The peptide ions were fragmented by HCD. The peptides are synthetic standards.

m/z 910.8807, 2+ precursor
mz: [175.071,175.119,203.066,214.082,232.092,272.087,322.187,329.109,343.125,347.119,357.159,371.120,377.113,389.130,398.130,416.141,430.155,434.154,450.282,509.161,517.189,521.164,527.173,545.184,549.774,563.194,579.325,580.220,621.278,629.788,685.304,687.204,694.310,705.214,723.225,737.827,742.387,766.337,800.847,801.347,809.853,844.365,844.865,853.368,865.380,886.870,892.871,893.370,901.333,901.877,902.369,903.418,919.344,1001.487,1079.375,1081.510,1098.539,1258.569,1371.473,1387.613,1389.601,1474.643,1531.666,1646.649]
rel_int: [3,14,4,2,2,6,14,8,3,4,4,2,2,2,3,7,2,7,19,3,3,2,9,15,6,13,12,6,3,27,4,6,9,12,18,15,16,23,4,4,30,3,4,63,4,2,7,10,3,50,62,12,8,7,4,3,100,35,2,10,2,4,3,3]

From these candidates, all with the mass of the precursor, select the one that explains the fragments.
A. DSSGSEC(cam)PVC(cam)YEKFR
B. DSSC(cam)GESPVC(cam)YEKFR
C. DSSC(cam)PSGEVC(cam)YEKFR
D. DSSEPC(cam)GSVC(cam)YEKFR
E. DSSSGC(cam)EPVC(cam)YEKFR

It's A: DSSGSEC(cam)PVC(cam)YEKFR.

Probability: 0.99
Marked peaks:
| m/z | ion |
|---|---|
| 175.071 | a2 |
| 175.119 | y1 |
| 203.066 | b2 |
| 214.082 | int. SSG-H2O |
| 232.092 | int. SSG |
| 272.087 | b3-H2O |
| 322.187 | y2 |
| 329.109 | b4-H2O |
| 347.119 | b4 |
| 357.159 | int. C(cam)PV |
| 377.113 | int. SEC(cam) |
| 416.141 | b5-H2O |
| 434.154 | b5 |
| 450.282 | y3 |
| 517.189 | int. C(cam)PVC(cam) |
| 545.184 | b6-H2O |
| 549.774 | y8++ |
| 563.194 | b6 |
| 579.325 | y4 |
| 621.278 | y9-NH3++ |
| 629.788 | y9++ |
| 685.304 | y10-H2O++ |
| 694.310 | y10++ |
| 705.214 | b7-H2O |
| 723.225 | b7 |
| 737.827 | y11++ |
| 742.387 | y5 |
| 766.337 | y12++ |
| 800.847 | y13-H2O++ |
| 801.347 | y13-H2O++ isotope |
| 809.853 | y13++ |
| 844.365 | y14-H2O++ |
| 844.865 | y14-H2O++ isotope |
| 853.368 | y14++ |
| 901.333 | b9-H2O |
| 901.877 | prec-H2O++ |
| 902.369 | prec-NH3++ |
| 919.344 | b9 |
| 1001.487 | y7 |
| 1079.375 | b10 |
| 1081.510 | y8-NH3 |
| 1098.539 | y8 |
| 1258.569 | y9 |
| 1371.473 | b12 |
| 1387.613 | y10 |
| 1474.643 | y11 |
| 1531.666 | y12 |
| 1646.649 | b14 |